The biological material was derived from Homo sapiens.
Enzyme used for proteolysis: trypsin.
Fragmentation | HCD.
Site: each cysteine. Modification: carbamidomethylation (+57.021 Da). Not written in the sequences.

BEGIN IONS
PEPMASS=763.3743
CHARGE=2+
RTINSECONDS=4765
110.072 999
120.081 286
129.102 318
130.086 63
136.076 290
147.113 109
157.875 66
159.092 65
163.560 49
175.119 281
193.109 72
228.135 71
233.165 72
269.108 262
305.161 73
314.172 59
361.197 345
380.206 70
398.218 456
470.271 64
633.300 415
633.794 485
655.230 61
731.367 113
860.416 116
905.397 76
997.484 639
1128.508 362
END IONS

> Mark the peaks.
175.119,y(1) +R
361.197,y(2) +W
860.416,y(6)
997.484,y(7) +H
1128.508,y(8) +M
633.300,y(9)++ +H
398.218,b(3) +FLH
380.206,b(3)-H2O
233.165,a(2)
269.108,int. HM
110.072,H immonium
120.081,F immonium
159.092,W immonium

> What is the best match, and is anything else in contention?
FLHMHELQEWR, 99%

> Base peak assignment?
The ion H immonium accounts for m/z 110.072: the immonium ion of histidine.